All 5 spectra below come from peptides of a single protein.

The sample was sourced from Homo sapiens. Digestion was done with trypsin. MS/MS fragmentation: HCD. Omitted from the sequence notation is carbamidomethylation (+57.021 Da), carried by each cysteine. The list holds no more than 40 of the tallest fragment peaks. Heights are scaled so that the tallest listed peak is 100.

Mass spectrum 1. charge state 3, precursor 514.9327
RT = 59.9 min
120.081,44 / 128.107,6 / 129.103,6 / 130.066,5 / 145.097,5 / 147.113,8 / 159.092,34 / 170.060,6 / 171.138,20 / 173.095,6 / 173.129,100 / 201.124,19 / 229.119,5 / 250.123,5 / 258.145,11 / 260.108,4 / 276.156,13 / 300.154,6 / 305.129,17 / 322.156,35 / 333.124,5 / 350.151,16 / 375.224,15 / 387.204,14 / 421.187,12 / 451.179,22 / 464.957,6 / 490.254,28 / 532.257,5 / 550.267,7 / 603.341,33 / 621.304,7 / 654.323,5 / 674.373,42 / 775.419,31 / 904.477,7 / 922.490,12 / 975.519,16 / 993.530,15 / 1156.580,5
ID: SIWYAFTALDVEK - very high
Fragment assignments:
147.113 → y1
276.156 → y2
375.224 → y3
490.254 → y4
603.341 → y5
674.373 → y6
775.419 → y7
922.490 → y8
993.530 → y9
1156.580 → y10
201.124 → b2
387.204 → b3
550.267 → b4
621.304 → b5
129.103 → y1-H2O
258.145 → y2-H2O
904.477 → y8-H2O
975.519 → y9-H2O
532.257 → b4-H2O
173.129 → a2
229.119 → LD internal
300.154 → ALD internal
322.156 → WY-CO internal
350.151 → WY internal
421.187 → WYA internal
120.081 → immonium F
159.092 → immonium W

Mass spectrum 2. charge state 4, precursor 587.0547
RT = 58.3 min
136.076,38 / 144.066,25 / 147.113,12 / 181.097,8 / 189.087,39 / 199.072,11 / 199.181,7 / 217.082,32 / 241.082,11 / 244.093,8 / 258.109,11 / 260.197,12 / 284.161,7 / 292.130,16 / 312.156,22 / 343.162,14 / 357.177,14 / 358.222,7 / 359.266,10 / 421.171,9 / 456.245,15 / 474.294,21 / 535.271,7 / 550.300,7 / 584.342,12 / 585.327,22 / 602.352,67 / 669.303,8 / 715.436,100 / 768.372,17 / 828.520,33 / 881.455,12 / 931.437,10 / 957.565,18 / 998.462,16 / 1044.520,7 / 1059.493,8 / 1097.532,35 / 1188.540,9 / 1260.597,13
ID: DTLSMAIHEVYQELIQDVLK - very high
Fragment assignments:
147.113 → y1
260.197 → y2
359.266 → y3
474.294 → y4
602.352 → y5
715.436 → y6
358.222 → y6++
828.520 → y7
957.565 → y8
217.082 → b2
998.462 → b9
1097.532 → b10
1260.597 → b11
584.342 → y5-H2O
585.327 → y5-NH3
199.072 → b2-H2O
312.156 → b3-H2O
189.087 → a2
244.093 → QD internal
258.109 → QE internal
292.130 → YQ internal
343.162 → QDV internal
357.177 → IQD internal
421.171 → YQE internal
456.245 → IQDV internal
136.076 → immonium Y

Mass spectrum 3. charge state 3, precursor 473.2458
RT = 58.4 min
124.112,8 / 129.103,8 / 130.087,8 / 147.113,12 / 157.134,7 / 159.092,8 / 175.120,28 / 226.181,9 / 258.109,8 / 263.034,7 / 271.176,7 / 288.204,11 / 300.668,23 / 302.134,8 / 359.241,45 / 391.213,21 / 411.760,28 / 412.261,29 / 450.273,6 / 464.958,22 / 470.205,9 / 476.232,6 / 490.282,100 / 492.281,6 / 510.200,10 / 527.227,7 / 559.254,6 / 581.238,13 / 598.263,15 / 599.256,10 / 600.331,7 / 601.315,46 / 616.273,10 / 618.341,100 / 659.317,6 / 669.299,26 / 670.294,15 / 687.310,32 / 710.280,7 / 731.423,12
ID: QEWTAAIQMAIR - very high
Fragment assignments:
175.120 → y1
288.204 → y2
359.241 → y3
490.282 → y4
618.341 → y5
731.423 → y6
258.109 → b2
616.273 → b5
687.310 → b6
271.176 → y2-NH3
601.315 → y5-NH3
527.227 → b4-H2O
598.263 → b5-H2O
669.299 → b6-H2O
659.317 → a6
159.092 → immonium W

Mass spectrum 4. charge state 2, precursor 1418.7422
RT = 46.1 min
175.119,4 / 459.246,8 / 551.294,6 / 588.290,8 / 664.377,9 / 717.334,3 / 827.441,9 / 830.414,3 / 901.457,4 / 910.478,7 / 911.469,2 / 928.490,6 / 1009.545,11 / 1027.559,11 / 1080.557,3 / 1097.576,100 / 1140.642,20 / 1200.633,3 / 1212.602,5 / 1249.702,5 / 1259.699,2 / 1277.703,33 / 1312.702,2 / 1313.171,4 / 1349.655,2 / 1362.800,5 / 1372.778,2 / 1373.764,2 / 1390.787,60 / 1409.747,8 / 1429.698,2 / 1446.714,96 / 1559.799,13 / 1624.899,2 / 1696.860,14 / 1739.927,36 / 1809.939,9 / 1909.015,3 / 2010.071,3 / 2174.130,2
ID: VLSHNLYTVLHIPHDPVALEEHFR - very high
Fragment assignments:
175.119 → y1
459.246 → y3
588.290 → y4
717.334 → y5
830.414 → y6
901.457 → y7
1097.576 → y9
1212.602 → y10
1349.655 → y11
1446.714 → y12
1559.799 → y13
1696.860 → y14
1809.939 → y15
1909.015 → y16
2010.071 → y17
1200.633 → y20++
551.294 → b5
664.377 → b6
827.441 → b7
928.490 → b8
1027.559 → b9
1140.642 → b10
1277.703 → b11
1390.787 → b12
1624.899 → b14
1739.927 → b15
1080.557 → y9-NH3
1429.698 → y12-NH3
910.478 → b8-H2O
911.469 → b8-NH3
1009.545 → b9-H2O
1259.699 → b11-H2O
1372.778 → b12-H2O
1373.764 → b12-NH3
1249.702 → a11
1362.800 → a12
1409.747 → p-H2O++

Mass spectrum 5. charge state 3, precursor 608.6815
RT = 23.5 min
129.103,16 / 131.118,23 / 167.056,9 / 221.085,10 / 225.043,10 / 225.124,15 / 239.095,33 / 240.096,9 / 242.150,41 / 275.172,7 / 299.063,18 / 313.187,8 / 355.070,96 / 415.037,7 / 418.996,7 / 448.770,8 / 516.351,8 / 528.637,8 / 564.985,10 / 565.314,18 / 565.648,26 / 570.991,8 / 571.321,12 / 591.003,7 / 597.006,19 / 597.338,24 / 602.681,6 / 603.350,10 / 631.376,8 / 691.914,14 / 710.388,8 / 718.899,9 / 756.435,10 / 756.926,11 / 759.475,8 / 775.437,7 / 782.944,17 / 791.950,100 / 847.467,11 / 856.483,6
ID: LQAEGKTSLHKDLKQK - very high
Fragment assignments:
275.172 → y2
516.351 → y4
631.376 → y5
759.475 → y6
448.770 → y7++
691.914 → y12++
756.435 → y13++
791.950 → y14++
570.991 → y15+++
242.150 → b2
313.187 → b3
597.338 → b11++
775.437 → b14++
129.103 → y1-H2O
782.944 → y14-H2O++
847.467 → y15-NH3++
225.124 → b2-NH3
710.388 → b7-H2O
602.681 → p-H2O+++
571.321 → y15+++ M+1

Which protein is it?
Differentially expressed in FDCP 6 homolog (DEF6, Q9H4E7).

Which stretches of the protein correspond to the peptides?
SIWYAFTALDVEK (10-22), VLSHNLYTVLHIPHDPVALEEHFR (33-56), DTLSMAIHEVYQELIQDVLK (200-219), QEWTAAIQMAIR (301-312), LQAEGKTSLHKDLKQK (313-328).

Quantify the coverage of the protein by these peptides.
Covered: 85 of 631 residues = 13%.